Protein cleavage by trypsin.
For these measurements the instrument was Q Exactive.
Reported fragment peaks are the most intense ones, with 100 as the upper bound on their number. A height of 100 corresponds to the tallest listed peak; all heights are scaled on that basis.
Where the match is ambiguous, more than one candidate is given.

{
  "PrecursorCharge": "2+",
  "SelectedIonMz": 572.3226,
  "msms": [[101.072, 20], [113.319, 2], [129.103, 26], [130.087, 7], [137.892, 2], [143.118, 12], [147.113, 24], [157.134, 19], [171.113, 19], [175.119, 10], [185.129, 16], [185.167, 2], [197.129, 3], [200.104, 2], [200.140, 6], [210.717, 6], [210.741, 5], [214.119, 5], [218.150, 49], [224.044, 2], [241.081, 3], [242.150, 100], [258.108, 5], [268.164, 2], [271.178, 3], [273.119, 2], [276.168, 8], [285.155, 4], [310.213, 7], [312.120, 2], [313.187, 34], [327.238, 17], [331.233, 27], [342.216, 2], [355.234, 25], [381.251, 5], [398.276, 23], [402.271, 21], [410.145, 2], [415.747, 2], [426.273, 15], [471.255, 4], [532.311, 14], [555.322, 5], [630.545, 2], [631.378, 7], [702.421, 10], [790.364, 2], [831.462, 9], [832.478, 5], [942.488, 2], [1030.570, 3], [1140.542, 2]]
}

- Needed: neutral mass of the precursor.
  Result 1142.631 Da; calc: (m/z − 1.00728) × 2.

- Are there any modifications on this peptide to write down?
  No reportable modification.

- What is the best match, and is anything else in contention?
    LAQEAVSNALK | 98%

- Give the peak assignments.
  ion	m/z
b3	313.19
y3	331.23
y1-H2O	129.10
y1	147.11
Q immonium	101.07
a2	157.13
b2	185.13
y5	532.31
y7	702.42
y8	831.46
y6	631.38
y1-NH3	130.09
y9-H2O++	471.26
y10	1030.57
y9-NH3	942.49
internal SNA	273.12